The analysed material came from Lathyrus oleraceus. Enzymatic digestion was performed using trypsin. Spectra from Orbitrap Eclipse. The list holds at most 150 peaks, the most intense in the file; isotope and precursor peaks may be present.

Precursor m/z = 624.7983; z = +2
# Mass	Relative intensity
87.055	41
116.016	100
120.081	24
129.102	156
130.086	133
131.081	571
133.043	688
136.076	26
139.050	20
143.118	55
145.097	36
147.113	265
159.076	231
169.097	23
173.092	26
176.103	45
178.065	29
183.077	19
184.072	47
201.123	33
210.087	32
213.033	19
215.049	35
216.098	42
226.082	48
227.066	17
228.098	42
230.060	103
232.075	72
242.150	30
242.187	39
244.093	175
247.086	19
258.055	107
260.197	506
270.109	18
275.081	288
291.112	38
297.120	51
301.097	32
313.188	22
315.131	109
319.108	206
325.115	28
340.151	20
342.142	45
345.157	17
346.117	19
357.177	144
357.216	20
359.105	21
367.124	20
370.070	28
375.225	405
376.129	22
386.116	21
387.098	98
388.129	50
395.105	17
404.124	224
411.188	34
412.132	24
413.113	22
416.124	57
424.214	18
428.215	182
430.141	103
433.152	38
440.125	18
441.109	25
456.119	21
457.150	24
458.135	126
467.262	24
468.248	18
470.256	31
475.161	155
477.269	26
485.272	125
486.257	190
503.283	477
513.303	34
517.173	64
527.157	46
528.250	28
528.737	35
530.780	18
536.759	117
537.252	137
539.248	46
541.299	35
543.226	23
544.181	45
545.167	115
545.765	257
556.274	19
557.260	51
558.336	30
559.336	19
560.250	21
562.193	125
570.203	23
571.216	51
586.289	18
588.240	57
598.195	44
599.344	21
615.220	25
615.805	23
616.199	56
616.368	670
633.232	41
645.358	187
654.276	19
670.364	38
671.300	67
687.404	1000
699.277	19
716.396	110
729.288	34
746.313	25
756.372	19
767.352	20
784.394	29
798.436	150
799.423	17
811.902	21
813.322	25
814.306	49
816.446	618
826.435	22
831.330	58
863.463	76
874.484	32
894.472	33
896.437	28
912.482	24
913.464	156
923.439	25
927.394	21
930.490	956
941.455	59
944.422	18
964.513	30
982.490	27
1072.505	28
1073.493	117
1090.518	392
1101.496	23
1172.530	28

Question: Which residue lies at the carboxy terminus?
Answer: It is lysine (K).

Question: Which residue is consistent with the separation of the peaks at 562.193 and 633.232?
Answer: The match is alanine (A): gap 71.039, residue mass 71.037.

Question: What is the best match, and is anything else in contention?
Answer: SAC[+57.0215]NEALQDLK (prob. 0.99)

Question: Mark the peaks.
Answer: 687.404 (y6) | 930.490 (y8) | 133.043 (imm C(cam)) | 616.368 (y5) | 816.446 (y7) | 131.081 (a2) | 260.197 (y2) | 503.283 (y4) | 375.225 (y3) | 1090.518 (y9) | 275.081 (int. C[+57.0215]N) | 147.113 (y1) | 545.765 (y9++) | 159.076 (b2) | 404.124 (int. C[+57.0215]NE) | 319.108 (b3) | 486.257 (y4-NH3) | 428.215 (int. NEAL) | 244.093 (int. NE) | 913.464 (y8-NH3) | 129.102 (y1-H2O) | 475.161 (int. AC[+57.0215]NE) | 798.436 (y7-H2O) | 357.177 (int. LQD) | 537.252 (y9-NH3++) | 130.086 (y1-NH3) | 562.193 (b5) | 485.272 (y4-H2O) | 536.759 (y9-H2O++) | 1073.493 (y9-NH3) | 545.167 (b5-NH3) | 315.131 (int. NEA) | 232.075 (int. AC[+57.0215]) | 416.124 (b4-NH3) | 616.199 (b6-NH3) | 297.120 (int. NEA-H2O) | 226.082 (int. NE-H2O) | 544.181 (b5-H2O) | 216.098 (int. NE-CO) | 87.055 (imm N) | 633.232 (b6) | 242.187 (y2-H2O) | 433.152 (b4) | 291.112 (a3) | 729.288 (b7-NH3) | 301.097 (b3-H2O) | 242.150 (int. LQ) | 1072.505 (y9-H2O) | 615.220 (b6-H2O) | 746.313 (b7) | 912.482 (y8-H2O) | 313.188 (int. ALQ) | 599.344 (y5-NH3) | 386.116 (int. C[+57.0215]NE-H2O) | 357.216 (y3-H2O) | 247.086 (int. C[+57.0215]N-CO) | 346.117 (int. AC[+57.0215]N) | 799.423 (y7-NH3)

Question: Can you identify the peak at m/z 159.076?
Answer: Ion: b2. m/z: 159.076. Corresponds to the first 2 residues (SA), charge 1+.

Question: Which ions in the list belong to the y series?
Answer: y1, y2, y3, y4, y5, y6, y7, y8 and y9.